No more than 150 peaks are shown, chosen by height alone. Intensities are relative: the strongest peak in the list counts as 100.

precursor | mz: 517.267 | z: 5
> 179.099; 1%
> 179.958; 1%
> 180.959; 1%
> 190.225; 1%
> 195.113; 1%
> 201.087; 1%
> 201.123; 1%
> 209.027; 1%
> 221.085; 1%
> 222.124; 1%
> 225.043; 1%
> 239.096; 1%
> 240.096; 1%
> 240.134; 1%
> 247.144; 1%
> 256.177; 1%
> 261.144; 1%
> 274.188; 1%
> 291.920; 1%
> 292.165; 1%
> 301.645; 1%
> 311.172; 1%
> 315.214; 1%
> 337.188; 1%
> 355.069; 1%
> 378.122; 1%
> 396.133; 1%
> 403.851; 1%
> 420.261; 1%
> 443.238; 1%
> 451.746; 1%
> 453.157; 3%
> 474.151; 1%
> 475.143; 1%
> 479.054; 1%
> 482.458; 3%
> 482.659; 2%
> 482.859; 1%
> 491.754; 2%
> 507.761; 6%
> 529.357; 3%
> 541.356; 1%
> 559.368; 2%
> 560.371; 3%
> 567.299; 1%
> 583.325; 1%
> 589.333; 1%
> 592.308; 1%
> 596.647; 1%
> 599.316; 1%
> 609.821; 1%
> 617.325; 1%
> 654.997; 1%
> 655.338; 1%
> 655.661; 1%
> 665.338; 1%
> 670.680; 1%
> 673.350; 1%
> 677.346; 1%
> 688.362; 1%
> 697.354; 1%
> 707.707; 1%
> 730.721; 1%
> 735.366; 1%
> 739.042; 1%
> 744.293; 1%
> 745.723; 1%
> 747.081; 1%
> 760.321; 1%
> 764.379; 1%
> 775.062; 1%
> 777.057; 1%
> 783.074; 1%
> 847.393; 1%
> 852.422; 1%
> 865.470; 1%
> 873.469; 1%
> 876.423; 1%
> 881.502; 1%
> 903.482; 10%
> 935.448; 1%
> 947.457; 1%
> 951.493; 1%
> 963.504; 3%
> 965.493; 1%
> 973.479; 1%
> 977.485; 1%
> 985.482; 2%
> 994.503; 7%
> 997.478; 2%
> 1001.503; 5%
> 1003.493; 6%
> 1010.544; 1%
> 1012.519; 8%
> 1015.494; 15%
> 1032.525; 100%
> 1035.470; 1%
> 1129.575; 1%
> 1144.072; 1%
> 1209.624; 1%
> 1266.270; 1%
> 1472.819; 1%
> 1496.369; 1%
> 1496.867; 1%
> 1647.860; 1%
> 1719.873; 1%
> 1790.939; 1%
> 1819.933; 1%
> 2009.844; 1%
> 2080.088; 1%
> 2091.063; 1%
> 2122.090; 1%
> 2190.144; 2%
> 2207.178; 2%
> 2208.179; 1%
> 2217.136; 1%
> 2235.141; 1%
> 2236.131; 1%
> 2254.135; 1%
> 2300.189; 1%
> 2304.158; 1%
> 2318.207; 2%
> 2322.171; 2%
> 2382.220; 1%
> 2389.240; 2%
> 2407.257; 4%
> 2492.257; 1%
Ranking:
1. AEKYKAEDEKQRDKVSSKNSLE	tentative, 60%
2. anything else	tentative, 40%
Observed mass: 2581.299 Da
Labelled peaks: 261.14 [y2+]; 677.35 [y6+]; 764.38 [y7+]; 1647.86 [y14+]; 655.00 [y17+++]; 2091.06 [y18+]; 2254.14 [y19+]; 2382.22 [y20+]; 201.09 [b2+]; 935.45 [b8+]; 1719.87 [b14+]; 707.71 [b18+++]; 2235.14 [b19+]; 745.72 [b19+++]; 2322.17 [b20+]; 973.48 [y17-NH3++]; 311.17 [b3-H2O+]; 337.19 [b6-H2O++]; 2217.14 [b19-H2O+]; 2304.16 [b20-H2O+]; 1209.62 [b21-NH3++]; 655.34 [y17+++ 13C]; 2236.13 [b19+ 13C]

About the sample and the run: Source species: Homo sapiens. The enzyme used for digestion was Glu-C. Acquired on Q Exactive. The peak lists were processed by MaxQuant, which moves fragments of known charge to their 1+ m/z.